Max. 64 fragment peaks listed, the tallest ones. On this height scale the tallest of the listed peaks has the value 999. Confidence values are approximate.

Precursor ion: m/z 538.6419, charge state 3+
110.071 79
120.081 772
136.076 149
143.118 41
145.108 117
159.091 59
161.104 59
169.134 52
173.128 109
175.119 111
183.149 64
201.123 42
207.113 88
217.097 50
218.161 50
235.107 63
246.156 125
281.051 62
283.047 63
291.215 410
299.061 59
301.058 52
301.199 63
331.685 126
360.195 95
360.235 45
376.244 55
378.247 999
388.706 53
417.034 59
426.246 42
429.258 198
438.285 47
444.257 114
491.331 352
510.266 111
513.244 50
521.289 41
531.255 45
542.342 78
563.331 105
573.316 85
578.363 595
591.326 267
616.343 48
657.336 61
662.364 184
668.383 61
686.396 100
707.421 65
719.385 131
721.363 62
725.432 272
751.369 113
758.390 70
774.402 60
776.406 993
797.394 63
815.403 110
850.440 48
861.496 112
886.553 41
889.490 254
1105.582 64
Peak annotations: 291.215 = y1 +K[+144.1021] | 378.247 = y2 +S | 491.331 = y3 +I | 578.363 = y4 +S | 725.432 = y5 +F | 246.156 = b1 +[+144.1021]-T | 444.257 = b3 +PT | 591.326 = b4 +F | 662.364 = b5 +A | 719.385 = b6 +G | 776.406 = b7 +G | 889.490 = b8 +L | 360.235 = y2-H2O | 707.421 = y5-H2O | 426.246 = b3-H2O | 573.316 = b4-H2O | 758.390 = b7-H2O | 1105.582 = b10-H2O | 218.161 = a1 | 563.331 = a4 | 861.496 = a8 | 173.128 = int. SI-CO | 201.123 = int. SI | 207.113 = int. FS-CO | 217.097 = int. FS-H2O | 235.107 = int. FS | 531.255 = int. PTFAGG | 120.081 = imm F | 145.108 = tag ion
First choice: [+144.1021]-TPTFAGGLFSISK[+144.1021], 0.99
Monoisotopic mass: 1612.9068 Da
Precursor mass error: -1.8 ppm
Explained intensity: 72%
Protein: Polypeptide N-acetylgalactosaminyltransferase 3 (Galnt3, P70419)
Precursor neutral mass: 1612.904 Da

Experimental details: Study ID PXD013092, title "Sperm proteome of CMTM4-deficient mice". The sample was sourced from Mus musculus. Recorded for this sample: material: sperm; itraq mix: Cmtm4 knockout and wild type. The digesting enzyme was trypsin. Spectra from Q Exactive.